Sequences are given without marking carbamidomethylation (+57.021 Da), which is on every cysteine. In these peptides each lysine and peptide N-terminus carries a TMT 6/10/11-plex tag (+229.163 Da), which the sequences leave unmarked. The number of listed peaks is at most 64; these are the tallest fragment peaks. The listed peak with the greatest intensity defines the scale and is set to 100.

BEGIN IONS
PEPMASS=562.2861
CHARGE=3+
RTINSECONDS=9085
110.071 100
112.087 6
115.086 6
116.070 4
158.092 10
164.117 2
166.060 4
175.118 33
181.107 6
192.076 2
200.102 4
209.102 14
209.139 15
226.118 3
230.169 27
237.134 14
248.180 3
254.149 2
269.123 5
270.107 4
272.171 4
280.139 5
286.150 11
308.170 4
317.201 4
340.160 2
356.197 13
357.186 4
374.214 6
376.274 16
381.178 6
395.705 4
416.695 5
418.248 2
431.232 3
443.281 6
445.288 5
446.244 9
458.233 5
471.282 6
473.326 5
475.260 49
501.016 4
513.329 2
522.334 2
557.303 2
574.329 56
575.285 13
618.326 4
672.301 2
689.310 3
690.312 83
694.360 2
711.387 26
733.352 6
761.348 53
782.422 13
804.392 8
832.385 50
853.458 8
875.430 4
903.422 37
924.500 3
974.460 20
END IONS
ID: SEEDAAAAHVTAQR
Confidence: 0.99
Competing matches: none close
Modified residues: only the fixed ones | Chemical formula: C66[13C]4H114N21[15N]O26 | Error: -0.9 ppm | Intensity explained: 87% | Bond coverage: 12 of 13 | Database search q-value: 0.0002 | Protein match: Flagellar associated protein (CHLRE_02g077600v5, A0A2K3E0D7) | Protein positions: 589-602 | Organism: Chlamydomonas reinhardtii | Measured neutral mass: 1683.836 Da | Stretches of unproven order: A12-Q13
Peak assignments:
  110.071 immonium H
  112.087 immonium R-NH3
  158.092 y1-NH3
  175.118 y1
  181.107 AH-CO internal
  200.102 AQ internal
  209.102 AH internal
  209.139 HV-CO internal
  230.169 whole tag
  237.134 HV internal
  280.139 AAH internal
  286.150 y2-NH3
  308.170 AHV internal
  317.201 b1
  356.197 y6²⁺
  357.186 y3-NH3
  374.214 y3
  418.248 a2
  446.244 b2
  458.233 y4-NH3
  475.260 y4
  557.303 y5-NH3
  574.329 y5
  575.285 b3
  672.301 b4-H2O
  690.312 b4
  694.360 y6-NH3
  711.387 y6
  733.352 a5
  761.348 b5
  782.422 y7
  804.392 a6
  832.385 b6
  853.458 y8
  875.430 a7
  903.422 b7
  924.500 y9
  974.460 b8

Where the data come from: Material from Chlamydomonas reinhardtii was analysed. Recorded for this sample: method: TMT 6-plex, Q Exactive Plus. Proteolysis was carried out with trypsin. Ions fragmented via HCD.